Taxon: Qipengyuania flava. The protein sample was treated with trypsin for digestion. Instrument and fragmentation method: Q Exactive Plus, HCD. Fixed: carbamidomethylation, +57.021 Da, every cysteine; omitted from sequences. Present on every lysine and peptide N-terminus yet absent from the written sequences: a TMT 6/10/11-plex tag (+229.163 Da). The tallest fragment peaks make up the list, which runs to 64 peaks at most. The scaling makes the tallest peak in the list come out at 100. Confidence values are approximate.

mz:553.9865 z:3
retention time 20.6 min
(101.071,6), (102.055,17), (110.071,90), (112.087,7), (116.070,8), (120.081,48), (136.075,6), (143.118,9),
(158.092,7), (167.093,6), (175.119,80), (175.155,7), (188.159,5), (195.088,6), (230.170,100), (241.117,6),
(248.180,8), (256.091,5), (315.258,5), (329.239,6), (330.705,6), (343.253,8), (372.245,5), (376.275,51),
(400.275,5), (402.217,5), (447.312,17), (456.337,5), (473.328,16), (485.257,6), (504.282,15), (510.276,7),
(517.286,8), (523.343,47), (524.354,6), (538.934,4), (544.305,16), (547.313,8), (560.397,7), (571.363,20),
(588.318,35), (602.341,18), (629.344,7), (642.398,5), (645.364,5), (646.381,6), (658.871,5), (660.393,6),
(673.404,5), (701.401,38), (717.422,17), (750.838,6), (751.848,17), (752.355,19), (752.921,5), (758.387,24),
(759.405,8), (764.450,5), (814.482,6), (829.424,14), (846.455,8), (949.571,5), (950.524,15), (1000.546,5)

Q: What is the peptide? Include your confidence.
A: ASEALLEGHFK - 0.99

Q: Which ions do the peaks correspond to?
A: y1 +K at 376.275, y2 +F at 523.343, y3++ +H at 330.705, y4 +G at 717.422, b3 +ASE at 517.286, b4 +A at 588.318, b5 +L at 701.401, b6 +L at 814.482, b8 +EG at 1000.546, a5 at 673.404, imm(E) at 102.055, imm(H) at 110.071, imm(F) at 120.081, cleaved tag at 230.170

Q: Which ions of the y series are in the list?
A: y1, y2, y3 and y4.

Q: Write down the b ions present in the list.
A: b3, b4, b5, b6 and b8.

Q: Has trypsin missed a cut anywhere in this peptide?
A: Missed sites: 0.